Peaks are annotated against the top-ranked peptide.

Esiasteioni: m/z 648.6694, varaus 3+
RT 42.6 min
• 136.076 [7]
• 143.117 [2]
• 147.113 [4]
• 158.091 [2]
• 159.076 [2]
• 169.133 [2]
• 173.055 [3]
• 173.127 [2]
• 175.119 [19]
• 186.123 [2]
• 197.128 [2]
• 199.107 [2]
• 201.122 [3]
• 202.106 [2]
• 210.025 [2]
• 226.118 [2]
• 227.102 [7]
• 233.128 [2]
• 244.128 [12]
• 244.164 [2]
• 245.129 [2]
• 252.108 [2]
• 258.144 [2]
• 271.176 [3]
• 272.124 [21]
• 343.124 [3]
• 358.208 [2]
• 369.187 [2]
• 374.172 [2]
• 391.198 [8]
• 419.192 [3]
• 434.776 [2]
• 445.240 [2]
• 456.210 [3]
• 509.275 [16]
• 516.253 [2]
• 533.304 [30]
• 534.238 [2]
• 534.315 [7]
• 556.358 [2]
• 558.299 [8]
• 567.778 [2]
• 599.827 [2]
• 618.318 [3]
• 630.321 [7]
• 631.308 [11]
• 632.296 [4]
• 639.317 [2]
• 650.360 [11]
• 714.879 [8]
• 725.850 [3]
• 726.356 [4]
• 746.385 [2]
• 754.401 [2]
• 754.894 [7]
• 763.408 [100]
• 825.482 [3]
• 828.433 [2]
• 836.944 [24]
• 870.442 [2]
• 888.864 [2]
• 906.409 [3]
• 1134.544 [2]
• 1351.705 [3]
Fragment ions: 158.091 (y1-NH3); 169.133 (internal VP-CO); 173.055 (b2); 175.119 (y1); 186.123 (internal GK); 197.128 (internal VP); 199.107 (internal PE-CO); 227.102 (internal PE); 244.128 (a3); 245.129 (internal FP); 272.124 (b3); 374.172 (internal FPE); 391.198 (a4); 419.192 (b4); 434.776 (y8^2); 516.253 (b5); 556.358 (y5); 558.299 (y15^3); 599.827 (y11^2); 650.360 (y12^2); 714.879 (y13^2); 754.401 (y14-H2O^2); 754.894 (y14-NH3^2); 763.408 (y14^2); 828.433 (y15-NH3^2); 836.944 (y15^2)
Rank 1: DGVFPETSNEGRVPVGKR
Certainty: 99%
Lower-ranked matches: -
Modified residues: none; Formula: C83H134N26O28; Backbone bonds with an ion: 9 of 17; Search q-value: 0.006; Species: Ectocarpus siliculosus; Precursor neutral mass: 1942.986 Da

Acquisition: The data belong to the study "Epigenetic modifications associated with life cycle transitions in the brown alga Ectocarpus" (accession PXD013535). Organism: Ectocarpus siliculosus. Sample conditions: strain: Ec32; material: histones from isolated nuclei; extract: acid-extracted histones, SDS-PAGE gel band, protease digest. The protein sample was treated with trypsin for digestion. Fragment spectra were generated by HCD and measured on Q Exactive HF-X.